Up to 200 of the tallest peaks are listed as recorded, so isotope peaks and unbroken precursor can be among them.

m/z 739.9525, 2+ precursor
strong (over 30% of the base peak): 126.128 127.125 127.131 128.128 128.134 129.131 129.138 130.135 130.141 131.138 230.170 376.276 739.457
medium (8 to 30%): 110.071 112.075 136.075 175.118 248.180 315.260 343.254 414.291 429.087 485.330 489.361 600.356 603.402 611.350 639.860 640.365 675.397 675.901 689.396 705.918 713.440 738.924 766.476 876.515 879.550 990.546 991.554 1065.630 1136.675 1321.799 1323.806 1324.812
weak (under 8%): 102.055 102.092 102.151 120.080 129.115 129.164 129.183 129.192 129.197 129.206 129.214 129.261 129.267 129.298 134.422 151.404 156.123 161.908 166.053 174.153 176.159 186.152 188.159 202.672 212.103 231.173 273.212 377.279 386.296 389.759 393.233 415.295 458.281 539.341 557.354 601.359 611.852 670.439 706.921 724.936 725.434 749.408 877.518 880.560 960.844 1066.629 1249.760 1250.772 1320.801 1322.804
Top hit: (tmt)-LAADLYNIK(tmt)
Chance of being right: 99%
Error: -0.4 ppm
Explained intensity: 68%
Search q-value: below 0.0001
Protein: Arf-GAP with SH3 domain, ANK repeat and PH domain-containing protein 1 (Asap1, Q1AAU6)
Protein positions: 268-276
Measured neutral mass: 1477.890 Da
Residues the ladder does not order: none
Ions assigned:
| m/z | ion |
|---|---|
| 376.276 | y1 |
| 489.361 | y2 |
| 603.402 | y3 |
| 879.550 | y5 |
| 343.254 | b1 |
| 414.291 | b2 |
| 485.330 | b3 |
| 600.356 | b4 |
| 713.440 | b5 |
| 990.546 | b7 |
| 315.260 | a1 |
| 386.296 | a2 |
| 136.075 | imm(Y) |
| 230.170 | cleaved tag |
| 126.128 | reporter ion |
| 127.125 | reporter ion |
| 127.131 | reporter ion |
| 128.128 | reporter ion |
| 128.134 | reporter ion |
| 129.131 | reporter ion |
| 129.138 | reporter ion |
| 130.135 | reporter ion |
| 130.141 | reporter ion |
| 131.138 | reporter ion |
| 231.173 | cleaved tag isotope |
| 377.279 | y1 isotope |
| 415.295 | b2 isotope |
| 601.359 | b4 isotope |
| 880.560 | y5 isotope |
| 991.554 | b7 isotope |

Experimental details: The analysed material came from Rattus norvegicus. The sample: strain: INS-1E; material: cell lysate; medium: Krebs-Ringer bicarbonate HEPES buffer; multiplexed conditions: high glucose 16.7 mM and low glucose 2.5 mM at 5, 30 and 60 min. The proteins had been digested by trypsin. The instrument in this experiment was LTQ Orbitrap Elite.